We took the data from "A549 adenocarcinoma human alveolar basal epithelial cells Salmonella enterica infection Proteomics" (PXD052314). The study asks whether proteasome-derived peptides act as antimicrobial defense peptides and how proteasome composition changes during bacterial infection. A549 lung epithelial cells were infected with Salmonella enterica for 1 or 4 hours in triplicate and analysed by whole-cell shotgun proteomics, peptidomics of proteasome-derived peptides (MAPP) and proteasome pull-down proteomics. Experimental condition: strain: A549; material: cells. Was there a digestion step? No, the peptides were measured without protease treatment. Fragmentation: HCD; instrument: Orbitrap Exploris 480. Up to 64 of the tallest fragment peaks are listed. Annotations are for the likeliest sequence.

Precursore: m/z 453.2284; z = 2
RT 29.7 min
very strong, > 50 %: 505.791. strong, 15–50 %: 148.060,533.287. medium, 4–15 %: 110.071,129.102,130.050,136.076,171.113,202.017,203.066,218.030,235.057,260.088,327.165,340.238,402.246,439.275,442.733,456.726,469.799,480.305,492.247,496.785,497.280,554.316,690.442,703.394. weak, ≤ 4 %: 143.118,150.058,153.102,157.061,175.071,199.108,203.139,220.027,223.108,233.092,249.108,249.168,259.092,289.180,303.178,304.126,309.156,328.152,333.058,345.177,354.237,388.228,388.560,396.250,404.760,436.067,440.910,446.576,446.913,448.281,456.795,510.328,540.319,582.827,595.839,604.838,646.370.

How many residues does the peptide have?
9 amino acid residues.

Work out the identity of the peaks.
mz,ion
303.178,y3
402.246,y4
533.287,y5
646.370,y6
703.394,y7
203.066,b2
260.088,b3
175.071,a2

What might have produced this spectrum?
* SDGIMVARG | secure, 99%